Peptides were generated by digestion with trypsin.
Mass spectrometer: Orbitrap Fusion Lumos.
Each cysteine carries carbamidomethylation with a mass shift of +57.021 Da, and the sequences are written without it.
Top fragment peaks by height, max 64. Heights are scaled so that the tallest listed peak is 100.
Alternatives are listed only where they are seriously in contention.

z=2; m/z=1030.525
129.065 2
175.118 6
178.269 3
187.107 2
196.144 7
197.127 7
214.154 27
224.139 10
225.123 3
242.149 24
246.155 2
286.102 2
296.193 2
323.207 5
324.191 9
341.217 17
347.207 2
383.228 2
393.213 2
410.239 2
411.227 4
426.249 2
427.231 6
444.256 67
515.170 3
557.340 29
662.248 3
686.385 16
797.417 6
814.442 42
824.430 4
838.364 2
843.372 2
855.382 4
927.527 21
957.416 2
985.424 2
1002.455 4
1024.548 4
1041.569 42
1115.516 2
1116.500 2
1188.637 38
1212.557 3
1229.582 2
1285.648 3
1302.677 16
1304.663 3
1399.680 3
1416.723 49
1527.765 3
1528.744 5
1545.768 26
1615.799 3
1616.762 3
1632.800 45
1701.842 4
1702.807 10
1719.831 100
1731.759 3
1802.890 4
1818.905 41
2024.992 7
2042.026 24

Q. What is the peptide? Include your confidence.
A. QLVSSENNFNIQELPTAR
Match confidence: very high

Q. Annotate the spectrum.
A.
y1 175.118
internal VS 187.107
a2 214.154
b2-H2O 224.139
b2-NH3 225.123
b2 242.149
y2 246.155
b3-H2O 323.207
b3-NH3 324.191
b3 341.217
y3 347.207
internal LPTA 383.228
b4-H2O 410.239
b4-NH3 411.227
y4-H2O 426.249
y4-NH3 427.231
y4 444.256
y5 557.340
y6 686.385
y7-NH3 797.417
y7 814.442
b8-NH3 855.382
y8 927.527
b9-NH3 1002.455
y9-NH3 1024.548
y9 1041.569
b10-H2O 1115.516
b10-NH3 1116.500
y10 1188.637
b11-NH3 1229.582
y11-NH3 1285.648
y11 1302.677
y12 1416.723
y13-H2O 1527.765
y13-NH3 1528.744
y13 1545.768
y14 1632.800
y15-NH3 1702.807
y15 1719.831
y16 1818.905

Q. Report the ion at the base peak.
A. m/z 1719.831: y15, the last 15 residues (SSENNFNIQELPTAR), charge 1+.

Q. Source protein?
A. Phage capsid protein (E2FZQ5), residues 88 to 105; it is shared, with other genes numbering 8.